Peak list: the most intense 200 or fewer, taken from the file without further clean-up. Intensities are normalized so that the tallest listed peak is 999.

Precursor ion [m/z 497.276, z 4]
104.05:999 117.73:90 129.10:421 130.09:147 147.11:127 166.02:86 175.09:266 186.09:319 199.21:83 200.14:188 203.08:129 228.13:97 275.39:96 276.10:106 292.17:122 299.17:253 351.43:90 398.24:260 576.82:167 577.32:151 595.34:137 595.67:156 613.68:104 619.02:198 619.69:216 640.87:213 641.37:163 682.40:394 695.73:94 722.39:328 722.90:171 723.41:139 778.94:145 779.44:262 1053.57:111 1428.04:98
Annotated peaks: 104.05 imm(M), 129.10 y1-H2O, 130.09 y1-NH3, 147.11 y1, 175.09 a2, 186.09 AN internal, 203.08 b2, 228.13 y6(3+), 292.17 YK internal, 299.17 ANL internal, 398.24 y7(2+), 576.82 y10(2+), 577.32 y10(2+) iso1, 595.34 y15(3+), 595.67 y15(3+) iso1, 619.02 y16(3+), 640.87 y11(2+), 641.37 y11(2+) iso1, 682.40 y6, 722.39 y12(2+), 722.90 y12(2+) iso1, 723.41 y12(2+) iso2, 778.94 y13(2+), 779.44 y13(2+) iso1, 1053.57 y9
Best candidate: MANLLYKVEEIGVKNHK
Certainty: 0.99
Also possible: none
Cleavages seen: 10 of 16
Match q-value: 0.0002
From protein: FprA family A-type flavoprotein (CPZ25_007960, A0A4P9C991)
Measured neutral mass: 1985.075 Da
Stretches of unproven order: N3-L4, G12-H16

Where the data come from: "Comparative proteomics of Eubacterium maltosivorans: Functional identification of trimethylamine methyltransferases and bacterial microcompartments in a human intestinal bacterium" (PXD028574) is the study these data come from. Sample: Eubacterium maltosivorans. The sample: material: cells; medium: basal medium with 2.5 g/L peptone and 2.5 g/L yeast extract; time: late exponential phase. Protease for the digest: trypsin. The mass spectrometer used was Orbitrap Exploris 480, with HCD as the fragmentation method.